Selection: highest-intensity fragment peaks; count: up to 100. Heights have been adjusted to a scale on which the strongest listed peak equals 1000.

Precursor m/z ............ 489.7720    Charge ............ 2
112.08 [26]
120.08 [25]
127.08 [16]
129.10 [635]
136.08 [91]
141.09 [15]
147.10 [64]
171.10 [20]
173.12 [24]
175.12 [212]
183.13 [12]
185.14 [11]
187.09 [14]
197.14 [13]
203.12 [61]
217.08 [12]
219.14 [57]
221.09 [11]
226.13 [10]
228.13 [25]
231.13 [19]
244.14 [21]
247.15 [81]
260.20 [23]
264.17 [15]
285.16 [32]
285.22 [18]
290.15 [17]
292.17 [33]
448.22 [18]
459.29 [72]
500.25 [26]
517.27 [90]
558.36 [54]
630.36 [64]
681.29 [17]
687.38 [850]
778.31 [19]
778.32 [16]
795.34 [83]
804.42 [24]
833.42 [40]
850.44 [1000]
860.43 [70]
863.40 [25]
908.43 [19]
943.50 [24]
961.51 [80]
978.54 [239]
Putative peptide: KYGLNIDR, 0.99
PTMs: none
Calculated mass: 977.5294 Da
Precursor error: +0.0 ppm
Backbone bonds with an ion: 6 of 7
Order not shown by the fragments: N5-I6
Annotated peaks: 136.08: imm Y; 175.12: y1; 221.09: internal-YG; 228.13: internal-LN; 264.17: a2; 290.15: y2; 292.17: b2; 448.22: internal-YGLN; 500.25: y4-NH3; 517.27: y4; 630.36: y5; 687.38: y6; 804.42: b7; 833.42: y7-NH3; 850.44: y7; 978.54: prec

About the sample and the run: For digestion, trypsin was used.